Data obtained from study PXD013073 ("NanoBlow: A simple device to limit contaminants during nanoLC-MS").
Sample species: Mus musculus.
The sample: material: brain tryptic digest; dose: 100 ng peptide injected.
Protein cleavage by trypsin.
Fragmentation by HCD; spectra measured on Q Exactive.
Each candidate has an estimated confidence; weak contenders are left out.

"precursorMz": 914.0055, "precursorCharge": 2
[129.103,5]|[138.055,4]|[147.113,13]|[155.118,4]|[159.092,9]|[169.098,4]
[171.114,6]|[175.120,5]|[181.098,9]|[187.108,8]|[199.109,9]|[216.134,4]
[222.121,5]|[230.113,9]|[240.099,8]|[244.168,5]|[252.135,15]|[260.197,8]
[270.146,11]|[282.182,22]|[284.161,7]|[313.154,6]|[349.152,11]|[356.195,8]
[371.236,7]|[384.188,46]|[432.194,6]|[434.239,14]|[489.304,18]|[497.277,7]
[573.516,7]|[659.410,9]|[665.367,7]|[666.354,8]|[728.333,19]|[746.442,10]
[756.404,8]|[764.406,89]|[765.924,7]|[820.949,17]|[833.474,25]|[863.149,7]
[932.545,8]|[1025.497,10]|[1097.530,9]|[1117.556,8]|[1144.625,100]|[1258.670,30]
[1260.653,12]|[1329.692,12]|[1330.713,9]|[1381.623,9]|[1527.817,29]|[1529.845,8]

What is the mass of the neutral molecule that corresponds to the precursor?
M = (m/z − 1.00728) × 2 = 1825.996 Da.

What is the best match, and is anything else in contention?
VSLPTANPDVSSGITQIK, probability 0.99

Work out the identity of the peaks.
129.103 y1-18
147.113 y1
169.098 b2-18
171.114 int. GI
181.098 int. PT-18
187.108 b2
199.109 int. PT
230.113 int. TQ
252.135 int. PTA-18
260.197 y2
270.146 int. PTA
282.182 b3-18
384.188 int. PTAN
489.304 y4
659.410 y6
666.354 b7-17
746.442 y7
764.406 y15^2+
820.949 y16^2+
833.474 y8
932.545 y9
1144.625 y11
1258.670 y12
1329.692 y13
1527.817 y15

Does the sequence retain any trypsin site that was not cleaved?
No missed sites.

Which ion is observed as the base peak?
The ion at m/z 1144.625 is y11, corresponding to the last 11 residues (PDVSSGITQIK), charge 1+.